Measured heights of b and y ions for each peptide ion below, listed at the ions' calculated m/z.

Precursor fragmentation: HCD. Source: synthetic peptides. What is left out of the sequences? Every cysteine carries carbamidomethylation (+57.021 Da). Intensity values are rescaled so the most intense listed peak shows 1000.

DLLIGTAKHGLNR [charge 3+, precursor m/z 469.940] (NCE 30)
[175.119,40] <y1+>
[229.118,600] <b2+>
[289.162,20] <y2+>
[298.667,90] <y5++>
[342.202,200] <b3+>
[362.714,50] <y6++>
[398.233,80] <y7++>
[402.246,20] <y3+>
[448.757,110] <y8++>
[459.267,280] <y4+>
[477.267,1000] <y9++>
[533.809,920] <y10++>
[590.352,680] <y11++>
[596.326,500] <y5+>
[724.421,120] <y6+>
[795.458,70] <y7+>
[896.506,20] <y8+>
[953.528,140] <y9+>

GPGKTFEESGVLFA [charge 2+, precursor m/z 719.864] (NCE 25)
[237.123,1000] <y2+>
[340.198,80] <b4+>
[350.207,210] <y3+>
[441.246,40] <b5+>
[495.730,110] <b10++>
[545.264,450] <b11++>
[588.314,180] <b6+>
[601.806,570] <b12++>
[675.340,270] <b13++>
[691.354,40] <y13++>
[717.357,130] <b7+>
[846.399,130] <b8+>
[933.431,60] <b9+>
[990.453,170] <b10+>
[1089.521,760] <b11+>
[1202.605,890] <b12+>

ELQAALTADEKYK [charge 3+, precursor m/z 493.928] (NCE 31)
[147.113,210] <y1+>
[243.134,110] <b2+>
[284.160,40] <y4++>
[310.176,170] <y2+>
[341.674,40] <y5++>
[371.193,60] <b3+>
[377.193,110] <y6++>
[427.716,540] <y7++>
[438.271,130] <y3+>
[442.230,30] <b4+>
[484.258,550] <y8++>
[513.267,50] <b5+>
[519.777,370] <y9++>
[555.295,570] <y10++>
[567.314,250] <y4+>
[619.325,110] <y11++>
[626.351,30] <b6+>
[675.867,30] <y12++>
[682.341,460] <y5+>
[753.378,720] <y6+>
[854.425,1000] <y7+>
[967.509,190] <y8+>
[1038.547,120] <y9+>
[1109.584,30] <y10+>